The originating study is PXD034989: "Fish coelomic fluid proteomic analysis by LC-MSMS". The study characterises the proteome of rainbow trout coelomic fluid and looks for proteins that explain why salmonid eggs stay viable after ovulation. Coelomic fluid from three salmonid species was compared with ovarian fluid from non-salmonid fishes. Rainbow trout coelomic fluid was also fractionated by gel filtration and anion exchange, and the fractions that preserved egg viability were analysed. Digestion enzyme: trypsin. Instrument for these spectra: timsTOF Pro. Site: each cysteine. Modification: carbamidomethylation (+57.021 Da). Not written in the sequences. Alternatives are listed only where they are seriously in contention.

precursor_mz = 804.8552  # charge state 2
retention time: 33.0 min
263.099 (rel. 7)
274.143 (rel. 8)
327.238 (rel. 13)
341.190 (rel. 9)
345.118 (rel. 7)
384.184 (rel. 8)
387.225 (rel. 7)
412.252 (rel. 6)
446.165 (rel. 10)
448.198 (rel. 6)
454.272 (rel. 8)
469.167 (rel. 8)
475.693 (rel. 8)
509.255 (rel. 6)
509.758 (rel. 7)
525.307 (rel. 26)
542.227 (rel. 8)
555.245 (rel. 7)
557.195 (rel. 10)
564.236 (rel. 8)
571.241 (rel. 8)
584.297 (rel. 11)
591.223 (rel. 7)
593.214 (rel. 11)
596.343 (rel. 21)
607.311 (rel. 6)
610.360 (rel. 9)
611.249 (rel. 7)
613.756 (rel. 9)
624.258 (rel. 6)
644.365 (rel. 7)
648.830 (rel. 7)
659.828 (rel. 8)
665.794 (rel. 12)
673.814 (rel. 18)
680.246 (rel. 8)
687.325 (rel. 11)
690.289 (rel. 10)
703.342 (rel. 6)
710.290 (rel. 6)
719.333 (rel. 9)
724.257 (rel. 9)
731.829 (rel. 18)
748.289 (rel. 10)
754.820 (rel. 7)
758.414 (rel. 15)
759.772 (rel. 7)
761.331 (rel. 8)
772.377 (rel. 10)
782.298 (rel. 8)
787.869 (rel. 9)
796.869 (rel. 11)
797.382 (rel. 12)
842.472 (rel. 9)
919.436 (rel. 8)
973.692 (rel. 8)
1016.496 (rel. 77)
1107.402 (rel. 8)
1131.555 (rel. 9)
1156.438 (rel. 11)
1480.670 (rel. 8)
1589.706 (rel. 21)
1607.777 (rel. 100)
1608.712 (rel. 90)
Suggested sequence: FDQSDPCYAALGHK
Confidence: 0.99
Chemical formula: C70H101N19O23S
Monoisotopic mass: 1607.7038 Da
Mass error: -5.0 ppm
Backbone bonds with an ion: 7 of 13
Neutral mass: 1607.696 Da
Order not fixed by the main ion series: F1-D2, Q3-D5, C7-Y8, G12-K14
Interpreted peaks:
263.099: b2
341.190: y3
454.272: y4
525.307: y5
593.214: b5
596.343: y6
673.814: y12++
919.436: y8
1016.496: y9